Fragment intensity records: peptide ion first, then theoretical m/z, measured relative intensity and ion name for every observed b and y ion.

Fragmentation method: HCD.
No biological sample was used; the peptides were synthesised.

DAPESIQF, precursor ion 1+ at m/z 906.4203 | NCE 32
166.09 (9) = y1 / 284.12 (42) = b3 / 294.14 (97) = y2 / 407.23 (20) = y3 / 413.17 (58) = b4 / 494.26 (6) = y4 / 500.20 (72) = b5 / 613.28 (22) = b6
720.36 (100) = y6

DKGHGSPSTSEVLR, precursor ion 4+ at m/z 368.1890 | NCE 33
175.12 (89) = y1 / 194.14 (2) = y3 2+ / 219.61 (3) = b4 2+ / 244.13 (2) = b2 / 288.20 (93) = y2 / 291.64 (25) = b6 2+ / 340.16 (16) = b7 2+ / 383.68 (12) = b8 2+
387.27 (100) = y3 / 434.20 (4) = b9 2+ / 438.21 (9) = b4 / 495.23 (7) = b5 / 516.31 (47) = y4 / 582.26 (26) = b6 / 603.35 (24) = y5 / 679.32 (3) = b7
766.35 (3) = b8

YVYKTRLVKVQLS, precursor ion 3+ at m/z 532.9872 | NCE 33
106.05 (13) = y1 / 219.13 (12) = y2 / 263.14 (37) = b2 / 347.19 (6) = y3 / 406.23 (4) = b6 2+ / 426.20 (1) = b3 / 462.77 (2) = b7 2+ / 512.30 (6) = b8 2+
522.33 (6) = y9 2+ / 574.36 (5) = y5 / 576.35 (8) = b9 2+ / 586.38 (18) = y10 2+ / 625.88 (5) = b10 2+ / 667.91 (100) = y11 2+ / 689.91 (8) = b11 2+ / 717.45 (22) = y12 2+
1023.60 (3) = b8 / 1043.66 (2) = y9

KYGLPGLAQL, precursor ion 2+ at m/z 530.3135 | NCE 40
132.10 (58) = y1 / 260.16 (20) = y2 / 280.17 (2) = b5 2+ / 292.17 (9) = b2 / 308.68 (3) = b6 2+ / 331.20 (5) = y3 / 349.19 (8) = b3 / 365.22 (3) = b7 2+
462.27 (47) = b4 / 559.32 (7) = b5 / 598.36 (28) = y6 / 616.35 (100) = b6 / 729.43 (98) = b7 / 800.47 (37) = b8 / 928.53 (8) = b9

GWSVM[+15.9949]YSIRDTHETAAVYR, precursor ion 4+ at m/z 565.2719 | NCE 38
175.12 (56) = y1 / 244.11 (62) = b2 / 338.18 (15) = y2 / 437.25 (11) = y3 / 473.74 (19) = y8 2+ / 508.29 (33) = y4 / 524.26 (25) = y9 2+ / 561.28 (7) = y14 3+
579.32 (55) = y5 / 610.29 (18) = y15 3+ / 643.32 (12) = y16 3+ / 659.83 (10) = y11 2+ / 680.37 (100) = y6 / 716.37 (11) = y12 2+ / 759.89 (55) = y13 2+ / 809.42 (73) = y7
841.42 (100) = y14 2+ / 914.94 (29) = y15 2+ / 1162.55 (10) = y10

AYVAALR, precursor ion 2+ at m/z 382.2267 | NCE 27
175.12 (9) = y1 / 235.11 (33) = b2 / 265.18 (2) = y5 2+ / 288.20 (2) = y2 / 334.18 (3) = b3 / 359.24 (13) = y3 / 430.28 (68) = y4 / 529.35 (100) = y5
692.41 (5) = y6

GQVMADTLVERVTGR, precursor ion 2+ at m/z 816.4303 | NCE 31
175.12 (7) = y1 / 186.09 (19) = b2 / 232.14 (3) = y2 / 285.16 (16) = b3 / 333.19 (3) = y3 / 416.20 (3) = b4 / 432.26 (4) = y4 / 487.23 (1) = b5
515.80 (100) = y9 2+ / 573.32 (3) = y10 2+ / 588.36 (7) = y5 / 602.26 (2) = b6 / 608.84 (2) = y11 2+ / 674.36 (4) = y12 2+ / 703.31 (3) = b7 / 717.40 (2) = y6
723.89 (7) = y13 2+ / 787.92 (2) = y14 2+ / 929.55 (1) = y8 / 1030.60 (4) = y9 / 1044.50 (1) = b10 / 1145.63 (2) = y10 / 1216.66 (3) = y11 / 1299.67 (1) = b12
1347.70 (2) = y12 / 1457.74 (3) = b14

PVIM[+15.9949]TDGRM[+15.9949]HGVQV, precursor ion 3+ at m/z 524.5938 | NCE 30
118.09 (24) = y1 / 197.13 (80) = b2 / 246.14 (44) = y2 / 310.21 (16) = b3 / 450.23 (36) = y8 2+ / 457.25 (7) = b4 / 517.24 (6) = b9 2+ / 585.77 (18) = b10 2+
614.28 (86) = b11 2+ / 663.82 (84) = b12 2+ / 673.32 (25) = b6 / 688.33 (100) = y12 2+ / 727.85 (36) = b13 2+ / 737.86 (37) = y13 2+ / 1115.53 (5) = y10